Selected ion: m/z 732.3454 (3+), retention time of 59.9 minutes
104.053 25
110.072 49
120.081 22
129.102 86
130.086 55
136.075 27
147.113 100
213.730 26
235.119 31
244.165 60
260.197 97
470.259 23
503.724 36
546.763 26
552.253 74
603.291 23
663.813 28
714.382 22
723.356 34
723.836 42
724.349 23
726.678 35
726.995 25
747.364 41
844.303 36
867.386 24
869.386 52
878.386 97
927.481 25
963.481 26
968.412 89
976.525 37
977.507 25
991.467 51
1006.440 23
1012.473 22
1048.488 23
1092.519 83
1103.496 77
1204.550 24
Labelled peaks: 147.11 (y1), 260.20 (y2), 869.39 (y7), 1006.44 (y8), 503.72 (y8++), 1103.50 (y9), 552.25 (y9++), 1204.55 (y10), 603.29 (b5), 878.39 (b8), 991.47 (b9), 1092.52 (b10), 546.76 (b10++), 663.81 (b12++), 867.39 (b15++), 968.41 (b17++), 129.10 (y1-H2O), 130.09 (y1-NH3), 470.26 (b4-H2O), 235.12 (int PH), 104.05 (M immonium), 110.07 (H immonium), 136.08 (Y immonium)
Match: RMLSDSGMITPHYEDSDLK
Chance of being right: 99%
Alternatives: none
Modifications: none
Calculated mass: 2194.0035 Da
Precursor mass error: +5.0 ppm
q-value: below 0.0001
From protein: Diacylglycerol kinase iota (Dgki, D3YWQ0)
Protein's organism: Mus musculus
Residues whose order the peaks leave open: R1-D5, S6-M8, Y13-D15, S16-D17

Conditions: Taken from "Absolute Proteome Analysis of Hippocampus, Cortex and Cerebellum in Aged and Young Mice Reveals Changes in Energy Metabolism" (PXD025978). This sample is of Mus musculus origin. Conditions of this sample: strain: C57BL/10J; extract: SDS lysate, MED FASP LysC and trypsin digest. The peptides result from digestion with trypsin. Instrument used: Q Exactive HF. Fragmentation used: HCD.